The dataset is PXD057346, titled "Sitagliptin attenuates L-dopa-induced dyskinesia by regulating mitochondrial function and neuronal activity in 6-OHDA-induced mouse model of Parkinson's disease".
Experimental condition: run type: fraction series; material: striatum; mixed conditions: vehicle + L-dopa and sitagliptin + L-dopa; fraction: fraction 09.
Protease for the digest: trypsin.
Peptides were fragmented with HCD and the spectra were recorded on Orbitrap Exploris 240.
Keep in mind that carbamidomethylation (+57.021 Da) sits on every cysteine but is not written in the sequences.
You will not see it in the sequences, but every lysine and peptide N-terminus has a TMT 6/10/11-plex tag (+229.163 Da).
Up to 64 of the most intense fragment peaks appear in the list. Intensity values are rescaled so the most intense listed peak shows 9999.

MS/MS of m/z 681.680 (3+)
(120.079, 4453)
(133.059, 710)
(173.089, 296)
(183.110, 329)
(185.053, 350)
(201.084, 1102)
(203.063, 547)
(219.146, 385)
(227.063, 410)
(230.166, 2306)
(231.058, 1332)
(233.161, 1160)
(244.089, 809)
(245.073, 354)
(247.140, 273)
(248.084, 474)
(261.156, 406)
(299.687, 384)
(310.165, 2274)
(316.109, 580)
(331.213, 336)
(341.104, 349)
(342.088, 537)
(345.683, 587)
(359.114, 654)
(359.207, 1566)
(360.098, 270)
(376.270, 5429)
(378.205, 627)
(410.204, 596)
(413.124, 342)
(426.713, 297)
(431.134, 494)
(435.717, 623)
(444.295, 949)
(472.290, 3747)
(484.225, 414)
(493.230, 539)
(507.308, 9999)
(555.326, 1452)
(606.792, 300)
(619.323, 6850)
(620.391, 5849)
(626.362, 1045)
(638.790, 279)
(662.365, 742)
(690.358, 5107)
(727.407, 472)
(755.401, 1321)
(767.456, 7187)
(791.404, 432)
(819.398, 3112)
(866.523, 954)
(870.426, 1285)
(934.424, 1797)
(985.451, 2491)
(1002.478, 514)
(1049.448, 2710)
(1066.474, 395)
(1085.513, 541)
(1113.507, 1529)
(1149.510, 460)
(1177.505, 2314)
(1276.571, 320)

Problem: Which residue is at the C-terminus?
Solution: Lysine, symbol K.

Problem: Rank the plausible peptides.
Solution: EIM(ox)AEDDQVFLMK
Conf.: confident

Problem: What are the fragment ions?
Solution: [(120.079, "F immonium"), (173.089, "internal AE-CO"), (201.084, "internal AE"), (203.063, "internal DD-CO"), (219.146, "internal VF-CO"), (227.063, "internal ED-H2O"), (230.166, "tag ion"), (231.058, "internal DD"), (233.161, "internal FL-CO"), (244.089, "internal DQ"), (245.073, "internal ED"), (247.140, "internal VF"), (261.156, "internal FL"), (316.109, "internal AED"), (331.213, "a1+"), (342.088, "internal EDD-H2O"), (359.114, "internal DDQ"), (359.207, "b1+"), (360.098, "internal EDD"), (376.270, "y1+"), (431.134, "internal AEDD"), (444.295, "a2+"), (472.290, "b2+"), (507.308, "y2+"), (555.326, "b3-CH4SO+"), (619.323, "b3+"), (620.391, "y3+"), (626.362, "b4-CH4SO+"), (662.365, "a4+"), (690.358, "b4+"), (755.401, "b5-CH4SO+"), (767.456, "y4+"), (791.404, "a5+"), (819.398, "b5+"), (866.523, "y5+"), (870.426, "b6-CH4SO+"), (934.424, "b6+"), (985.451, "b7-CH4SO+"), (1049.448, "b7+"), (1113.507, "b8-CH4SO+"), (1149.510, "a8+"), (1177.505, "b8+"), (1276.571, "b9+")]

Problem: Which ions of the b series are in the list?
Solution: b1, b2, b3, b4, b5, b6, b7, b8 and b9.